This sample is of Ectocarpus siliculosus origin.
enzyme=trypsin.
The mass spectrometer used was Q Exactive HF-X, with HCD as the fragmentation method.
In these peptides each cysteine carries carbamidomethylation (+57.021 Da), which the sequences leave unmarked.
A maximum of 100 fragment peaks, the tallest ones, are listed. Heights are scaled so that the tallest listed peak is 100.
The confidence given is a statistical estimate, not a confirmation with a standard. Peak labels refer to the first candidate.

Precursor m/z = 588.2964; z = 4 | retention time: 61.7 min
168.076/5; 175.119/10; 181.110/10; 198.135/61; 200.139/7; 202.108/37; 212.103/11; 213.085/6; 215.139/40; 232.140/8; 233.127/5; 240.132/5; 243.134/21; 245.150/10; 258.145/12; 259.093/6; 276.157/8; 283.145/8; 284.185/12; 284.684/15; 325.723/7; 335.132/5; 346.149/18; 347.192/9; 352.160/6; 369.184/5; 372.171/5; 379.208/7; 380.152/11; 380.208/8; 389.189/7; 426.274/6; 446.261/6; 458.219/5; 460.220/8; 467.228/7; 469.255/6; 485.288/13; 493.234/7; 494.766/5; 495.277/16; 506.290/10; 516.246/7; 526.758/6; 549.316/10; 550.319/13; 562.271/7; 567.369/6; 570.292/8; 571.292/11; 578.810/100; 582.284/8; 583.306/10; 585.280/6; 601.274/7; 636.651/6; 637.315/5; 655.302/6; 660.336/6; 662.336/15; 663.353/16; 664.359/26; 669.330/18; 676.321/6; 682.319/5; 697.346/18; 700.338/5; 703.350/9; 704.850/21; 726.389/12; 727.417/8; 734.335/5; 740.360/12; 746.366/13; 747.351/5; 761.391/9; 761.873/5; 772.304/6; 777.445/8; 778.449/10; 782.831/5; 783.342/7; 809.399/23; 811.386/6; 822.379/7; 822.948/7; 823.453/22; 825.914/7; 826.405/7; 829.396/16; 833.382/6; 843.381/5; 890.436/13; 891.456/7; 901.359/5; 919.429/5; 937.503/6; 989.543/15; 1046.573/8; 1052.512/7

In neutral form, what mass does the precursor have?
Taking the proton mass 1.00728 off the m/z and then multiplying by 4 gives 2349.156 Da.

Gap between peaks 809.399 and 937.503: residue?
The gap equals 128.104 and corresponds to lysine (K), which has a residue mass of 128.095.

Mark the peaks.
y2 (276.157), y3 (347.192), y4 (446.261), y6 (662.336), y7 (809.399), y8 (937.503), y8^2 (469.255), y9 (1052.512), y9^2 (526.758), y10^2 (583.306), y12^2 (669.330), y13^2 (704.850), y14^2 (761.391), y15^2 (825.914), y16^2 (890.436), y17^3 (636.651), y18^3 (660.336), y19^3 (703.350), y20^3 (746.366), b2 (243.134), b3 (372.171), b6 (700.338), b7 (829.396), y2-18 (258.145), b7-18 (811.386), a2 (215.139)

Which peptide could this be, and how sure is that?
LEEAKEEIAGDLDKFSEVAEK (very high)

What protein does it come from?
Peptidyl-prolyl cis-trans isomerase (Esi_0014_0067, D8LEV0), residues 81 to 101.

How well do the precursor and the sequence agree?
The theoretical m/z is 588.2970, which gives an error of -1.0 ppm.

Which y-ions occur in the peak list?
y2, y3, y4, y6, y7, y8, y9, y10, y12, y13, y14, y15, y16, y17, y18, y19 and y20.

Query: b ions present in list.
b2, b3, b6 and b7.